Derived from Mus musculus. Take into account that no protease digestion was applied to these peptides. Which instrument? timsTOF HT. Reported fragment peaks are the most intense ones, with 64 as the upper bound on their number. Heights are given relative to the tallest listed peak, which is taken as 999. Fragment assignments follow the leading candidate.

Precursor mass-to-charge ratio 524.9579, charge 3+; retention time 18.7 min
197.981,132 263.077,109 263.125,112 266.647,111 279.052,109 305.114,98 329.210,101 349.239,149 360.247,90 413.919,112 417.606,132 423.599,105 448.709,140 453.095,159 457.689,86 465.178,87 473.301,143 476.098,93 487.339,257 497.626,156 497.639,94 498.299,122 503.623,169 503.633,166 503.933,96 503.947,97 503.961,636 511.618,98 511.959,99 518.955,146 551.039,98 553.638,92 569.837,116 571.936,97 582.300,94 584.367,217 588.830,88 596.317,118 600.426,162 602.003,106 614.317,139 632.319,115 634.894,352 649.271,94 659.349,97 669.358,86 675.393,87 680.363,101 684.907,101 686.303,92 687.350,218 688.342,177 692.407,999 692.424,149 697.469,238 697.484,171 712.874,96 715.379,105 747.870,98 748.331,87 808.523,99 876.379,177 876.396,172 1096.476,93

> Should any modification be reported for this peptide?
Reportable modification: yes; acetylation on the N-terminus and oxidation on M1.

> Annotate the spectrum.
487.339 is y4 | 600.426 is y5 | 697.469 is y6 | 349.239 is y6++ | 584.367 is y10++ | 634.894 is y11++ | 423.599 is y11+++ | 692.407 is y12++ | 649.271 is b5 | 748.331 is b6 | 876.396 is b7 | 503.623 is parent-CH4SO+++ | 518.955 is parent-H2O+++

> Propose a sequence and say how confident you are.
[Acetyl]-M[Oxidation]DTSRVQPIKLAR
P(correct): 0.99